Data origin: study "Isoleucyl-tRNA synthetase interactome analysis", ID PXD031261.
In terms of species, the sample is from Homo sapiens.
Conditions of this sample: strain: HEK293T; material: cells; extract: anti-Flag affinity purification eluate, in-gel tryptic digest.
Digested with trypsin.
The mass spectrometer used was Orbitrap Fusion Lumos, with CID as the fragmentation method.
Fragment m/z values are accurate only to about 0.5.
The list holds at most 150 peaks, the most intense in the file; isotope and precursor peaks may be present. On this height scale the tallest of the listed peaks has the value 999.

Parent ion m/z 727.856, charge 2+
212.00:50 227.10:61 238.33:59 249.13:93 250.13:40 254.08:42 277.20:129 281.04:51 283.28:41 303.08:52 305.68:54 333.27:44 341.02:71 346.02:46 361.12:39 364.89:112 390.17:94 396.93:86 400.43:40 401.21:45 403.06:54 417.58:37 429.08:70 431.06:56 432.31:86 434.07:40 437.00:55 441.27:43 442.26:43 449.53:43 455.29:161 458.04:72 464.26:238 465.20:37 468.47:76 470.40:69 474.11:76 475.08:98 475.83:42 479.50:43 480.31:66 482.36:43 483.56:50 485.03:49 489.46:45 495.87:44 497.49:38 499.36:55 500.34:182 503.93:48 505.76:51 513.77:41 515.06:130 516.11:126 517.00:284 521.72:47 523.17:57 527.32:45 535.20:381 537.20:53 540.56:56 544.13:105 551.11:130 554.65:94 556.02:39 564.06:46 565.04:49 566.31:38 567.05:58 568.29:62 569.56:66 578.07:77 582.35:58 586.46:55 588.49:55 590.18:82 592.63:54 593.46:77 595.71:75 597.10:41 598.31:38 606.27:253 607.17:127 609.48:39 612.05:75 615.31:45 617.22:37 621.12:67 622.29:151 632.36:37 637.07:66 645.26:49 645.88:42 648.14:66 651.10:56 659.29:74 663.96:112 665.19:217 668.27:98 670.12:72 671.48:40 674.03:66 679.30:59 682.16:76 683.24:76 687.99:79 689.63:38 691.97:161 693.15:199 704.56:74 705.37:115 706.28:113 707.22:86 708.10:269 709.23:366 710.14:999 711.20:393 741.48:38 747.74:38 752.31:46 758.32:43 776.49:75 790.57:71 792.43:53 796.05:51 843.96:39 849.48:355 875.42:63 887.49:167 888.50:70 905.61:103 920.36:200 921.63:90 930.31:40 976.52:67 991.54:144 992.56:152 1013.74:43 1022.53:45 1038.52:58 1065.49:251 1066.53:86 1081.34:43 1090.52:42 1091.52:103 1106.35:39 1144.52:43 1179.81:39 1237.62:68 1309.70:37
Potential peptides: {"M(+31.99)LLC(+57.02)EAVAAVM(+15.99)AK": "85%", "another sequence or form": "15%"}
Theoretical neutral mass: 1453.6979 Da
Bond coverage: 10 of 12
Species: Homo sapiens
Order not fixed by the main ion series: M1-L2, A12-K13
Ions assigned: 464.26 [y4], 535.20 [y5], 606.27 [y6], 705.37 [y7], 776.49 [y8], 905.61 [y9], 1065.49 [y10], 277.20 [b2], 390.17 [b3], 679.30 [b5], 849.48 [b7], 920.36 [b8], 991.54 [b9], 1090.52 [b10], 1237.62 [b11], 887.49 [y9-H2O], 249.13 [a2], 465.20 [y4 isotope], 607.17 [y6 isotope], 1066.53 [y10 isotope]